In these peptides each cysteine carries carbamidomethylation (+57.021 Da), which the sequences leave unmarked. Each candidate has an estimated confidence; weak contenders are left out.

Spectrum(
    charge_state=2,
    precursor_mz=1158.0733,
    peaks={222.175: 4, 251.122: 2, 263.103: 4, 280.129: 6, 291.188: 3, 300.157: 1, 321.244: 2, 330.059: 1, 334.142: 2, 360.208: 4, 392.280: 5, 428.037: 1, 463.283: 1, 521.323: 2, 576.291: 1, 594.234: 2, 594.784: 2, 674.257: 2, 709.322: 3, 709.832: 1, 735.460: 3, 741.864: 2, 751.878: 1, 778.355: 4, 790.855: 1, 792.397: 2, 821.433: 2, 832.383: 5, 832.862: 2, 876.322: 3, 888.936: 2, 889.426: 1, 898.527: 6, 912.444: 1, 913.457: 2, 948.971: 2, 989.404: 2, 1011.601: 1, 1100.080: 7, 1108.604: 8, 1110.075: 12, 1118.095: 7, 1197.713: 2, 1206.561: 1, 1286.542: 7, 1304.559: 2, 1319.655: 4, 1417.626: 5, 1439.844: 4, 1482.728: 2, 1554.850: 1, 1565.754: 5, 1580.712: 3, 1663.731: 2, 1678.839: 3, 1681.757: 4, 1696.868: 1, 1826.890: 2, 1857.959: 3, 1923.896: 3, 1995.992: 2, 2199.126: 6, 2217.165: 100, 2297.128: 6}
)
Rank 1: R(+6)QS(ph)SESDIESVIYTIEAVAK(+4) (95%); alternatively R(+6)QSS(ph)ESDIESVIYTIEAVAK(+4) (5%)
Calculated monoisotopic mass: 2314.1339 Da
Explained intensity: 38%
Bonds covered: 15 of 19
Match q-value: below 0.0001
Source protein: HMG box transcription factor BBX (BBX, Q8WY36)
Protein positions: 476-495
Protein's organism: Homo sapiens
Observed mass: 2314.132 Da
Residues the ladder does not order: R1-Q2, S4-E5, S10-V11, A19-K20
What each peak is for the leading candidate: 1286.54 = b11-H2O+; 898.53 = y8+; 1417.63 = b12+; 392.28 = y4+; 832.38 = b14-H2O++; 1439.84 = y13+; 1319.66 = b12-H3PO4+; 222.18 = y2+; 1681.76 = b14+; 360.21 = b3-H3PO4+; 778.36 = b7-H3PO4+; 1857.96 = y17+; 709.32 = b12++; 291.19 = b2+; 735.46 = y7+; 876.32 = b7+; 1580.71 = b13+; 1923.90 = b16+; 913.46 = b16-H3PO4++; 1304.56 = b11+; 521.32 = y5+; 821.43 = y15++; 321.24 = y3+; 1482.73 = b13-H3PO4+; 1663.73 = b14-H2O+; 792.40 = b14-H3PO4++; 948.97 = b17-H3PO4++; 1995.99 = b18-H3PO4+; 741.86 = b13-H3PO4++; 674.26 = b5+; 832.86 = b14-NH3++; 594.23 = b10-H2O++; 989.40 = b8+; 1197.71 = y11+; 1206.56 = b11-H3PO4+; 1696.87 = b15-H3PO4+; 1011.60 = y9+; 576.29 = b5-H3PO4+; 790.86 = b13++; 300.16 = int. EAV; 1554.85 = y14+

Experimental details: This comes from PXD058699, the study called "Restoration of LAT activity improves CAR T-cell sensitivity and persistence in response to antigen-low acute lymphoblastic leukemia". Sample species: Homo sapiens. Proteins were subjected to digestion with trypsin. Instrument of acquisition: Q Exactive HF-X. Fragments with a clear isotope pattern were recalculated as singly charged ions.